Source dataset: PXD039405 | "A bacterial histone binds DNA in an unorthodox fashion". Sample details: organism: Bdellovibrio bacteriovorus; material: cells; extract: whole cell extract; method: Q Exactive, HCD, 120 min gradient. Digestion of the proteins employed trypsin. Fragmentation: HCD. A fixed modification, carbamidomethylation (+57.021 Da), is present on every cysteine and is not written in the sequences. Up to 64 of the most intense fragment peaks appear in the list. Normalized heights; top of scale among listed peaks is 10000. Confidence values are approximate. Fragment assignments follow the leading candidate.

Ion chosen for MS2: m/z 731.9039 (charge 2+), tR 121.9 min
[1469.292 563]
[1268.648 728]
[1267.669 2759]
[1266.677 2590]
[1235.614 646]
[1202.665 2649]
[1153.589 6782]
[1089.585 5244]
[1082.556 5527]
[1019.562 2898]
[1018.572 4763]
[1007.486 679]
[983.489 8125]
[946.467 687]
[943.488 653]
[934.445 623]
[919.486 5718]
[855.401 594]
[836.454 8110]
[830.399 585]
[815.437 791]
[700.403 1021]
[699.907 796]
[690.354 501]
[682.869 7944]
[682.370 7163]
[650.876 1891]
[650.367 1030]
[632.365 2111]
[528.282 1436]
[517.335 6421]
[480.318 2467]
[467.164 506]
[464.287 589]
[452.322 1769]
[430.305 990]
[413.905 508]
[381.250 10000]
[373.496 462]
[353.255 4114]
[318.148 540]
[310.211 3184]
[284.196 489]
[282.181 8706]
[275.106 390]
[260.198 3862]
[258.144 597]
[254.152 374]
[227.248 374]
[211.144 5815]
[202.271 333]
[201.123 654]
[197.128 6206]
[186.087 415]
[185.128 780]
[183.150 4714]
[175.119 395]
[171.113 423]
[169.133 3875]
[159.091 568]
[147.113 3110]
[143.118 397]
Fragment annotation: 143.118 AV-CO internal, 147.113 y(1)+, 169.133 a(2)+, 171.113 AV internal, 183.150 PL-CO internal, 185.128 LA internal, 197.128 b(2)+, 211.144 PL internal, 258.144 SGI internal, 260.198 y(2)+, 282.181 PLA internal, 284.196 LAV internal, 310.211 b(3)+, 318.148 AVM[Oxidation] internal, 353.255 a(4)+, 381.250 b(4)+, 430.305 y(4)+, 452.322 a(5)+, 480.318 b(5)+, 517.335 y(5)+, 528.282 PLAVM[Oxidation] internal, 632.365 y(6)+, 650.367 y(13)-CH4SO++, 682.370 y(13)++, 682.869 y(13)++ isotope, 699.907 p-CH4SO++, 700.403 p-CH4SO++ isotope, 836.454 y(8)+, 919.486 y(9)-CH4SO+, 946.467 b(9)+, 983.489 y(9)+, 1082.556 y(10)+, 1153.589 y(11)+, 1266.677 y(12)+
Peptide: VPLAVM[Oxidation]GFDSGILK
Estimated confidence: 0.99
Modifications: oxidation on M6
Theoretical neutral mass: 1461.7901 Da
Precursor mass error: +2.1 ppm
Matched intensity: 80%
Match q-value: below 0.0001
Protein match: beta-lactamase (B9G79_03295, A0A1Z3N5C4)
Residues: 85-98
Protein's organism: Bdellovibrio bacteriovorus
Residues whose order the peaks leave open: G7-F8, G11-I12